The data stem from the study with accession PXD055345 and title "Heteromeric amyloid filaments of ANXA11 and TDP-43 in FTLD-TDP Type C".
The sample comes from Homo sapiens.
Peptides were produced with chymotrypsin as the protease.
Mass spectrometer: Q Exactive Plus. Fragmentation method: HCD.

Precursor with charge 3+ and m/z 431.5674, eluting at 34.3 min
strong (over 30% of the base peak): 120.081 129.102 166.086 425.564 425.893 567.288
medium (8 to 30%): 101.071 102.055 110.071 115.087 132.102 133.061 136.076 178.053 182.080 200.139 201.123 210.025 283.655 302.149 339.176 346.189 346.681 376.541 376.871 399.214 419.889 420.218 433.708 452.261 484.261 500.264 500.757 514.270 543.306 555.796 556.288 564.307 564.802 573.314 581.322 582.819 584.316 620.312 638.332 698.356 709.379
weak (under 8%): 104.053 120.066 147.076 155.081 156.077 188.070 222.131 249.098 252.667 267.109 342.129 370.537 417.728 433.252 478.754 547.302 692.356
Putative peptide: QARLDQMRKF (0.99)
Modifications: none | Elemental formula: C55H93N19O15S | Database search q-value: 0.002 | From protein: Cytoplasmic dynein 1 heavy chain 1 (DYNC1H1, Q14204) | Residues: 460-469 | Organism: Homo sapiens | Measured neutral mass: 1291.680 Da | Order not shown by the fragments: R3-D5, M7-R8
Labelled peaks: a1 (101.071), immonium M (104.053), immonium F (120.081), y1 (166.086), b5-H2O^2 (283.655), b3-NH3 (339.176), y5-NH3^2 (346.681), prec-H2O^3 (425.564), prec-NH3^3 (425.893), y3-NH3 (433.252), b4-NH3 (452.261), b8^2 (500.264), y8^2 (547.302), b9-NH3^2 (555.796), b9^2 (564.307), b5-NH3 (567.288), y4 (581.322), y9^2 (582.819), b5 (584.316), y5-NH3 (692.356), y5 (709.379)